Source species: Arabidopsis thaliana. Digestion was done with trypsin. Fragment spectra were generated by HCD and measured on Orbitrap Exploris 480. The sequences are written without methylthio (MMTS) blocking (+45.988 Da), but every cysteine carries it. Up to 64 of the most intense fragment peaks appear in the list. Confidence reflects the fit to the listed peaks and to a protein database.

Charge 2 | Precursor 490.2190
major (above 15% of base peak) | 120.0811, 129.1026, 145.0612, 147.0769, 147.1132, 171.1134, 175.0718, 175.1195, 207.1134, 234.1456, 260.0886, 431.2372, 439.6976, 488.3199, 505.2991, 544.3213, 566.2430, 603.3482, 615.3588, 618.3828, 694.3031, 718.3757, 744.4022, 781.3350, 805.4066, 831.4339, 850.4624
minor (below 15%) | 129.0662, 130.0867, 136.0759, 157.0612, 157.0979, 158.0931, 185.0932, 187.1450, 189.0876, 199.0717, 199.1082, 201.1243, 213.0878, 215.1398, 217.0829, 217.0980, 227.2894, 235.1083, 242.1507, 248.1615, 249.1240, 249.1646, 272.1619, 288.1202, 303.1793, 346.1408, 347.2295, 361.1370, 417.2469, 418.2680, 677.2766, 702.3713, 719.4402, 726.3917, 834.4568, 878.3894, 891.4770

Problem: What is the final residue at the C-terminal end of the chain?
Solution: It is arginine (R).

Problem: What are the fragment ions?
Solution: {"158.09": "y1-17", "171.11": "a2", "175.12": "y1", "199.11": "b2", "417.25": "y3", "439.70": "y7(2+)", "566.24": "y4", "677.28": "y5-17", "694.30": "y5", "781.34": "y6", "878.39": "y7"}

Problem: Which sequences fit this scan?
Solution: TPSQCLER, confident, 99%